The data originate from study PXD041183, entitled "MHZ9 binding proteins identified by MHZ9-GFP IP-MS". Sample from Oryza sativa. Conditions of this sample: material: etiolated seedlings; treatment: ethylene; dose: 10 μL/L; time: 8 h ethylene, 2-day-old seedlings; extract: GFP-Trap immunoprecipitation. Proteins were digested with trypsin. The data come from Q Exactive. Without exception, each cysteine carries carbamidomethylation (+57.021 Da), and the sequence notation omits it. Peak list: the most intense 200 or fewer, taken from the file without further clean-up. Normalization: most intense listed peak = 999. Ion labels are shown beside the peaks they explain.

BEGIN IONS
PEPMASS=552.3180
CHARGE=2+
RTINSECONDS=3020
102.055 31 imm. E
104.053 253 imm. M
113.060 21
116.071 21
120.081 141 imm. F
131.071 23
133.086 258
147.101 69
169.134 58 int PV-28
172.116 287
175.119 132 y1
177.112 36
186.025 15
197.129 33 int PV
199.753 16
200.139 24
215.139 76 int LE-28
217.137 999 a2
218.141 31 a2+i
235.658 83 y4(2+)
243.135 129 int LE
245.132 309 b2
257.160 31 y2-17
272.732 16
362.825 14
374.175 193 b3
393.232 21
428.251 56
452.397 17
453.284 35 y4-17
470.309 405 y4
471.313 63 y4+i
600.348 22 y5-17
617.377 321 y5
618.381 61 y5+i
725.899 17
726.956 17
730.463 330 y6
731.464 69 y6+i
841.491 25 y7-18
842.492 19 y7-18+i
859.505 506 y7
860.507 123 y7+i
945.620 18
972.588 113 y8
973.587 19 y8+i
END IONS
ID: MLELFPVVR
Confidence: confident
Elemental formula: C52H86N12O12S | Share of listed intensity explained: 83% | Bond coverage: 6 of 8 | From protein: Uncharacterized protein (OJ1003_C06.101, Q69WG4) | Protein positions: 9-17 | Residues the ladder does not order: P6-V8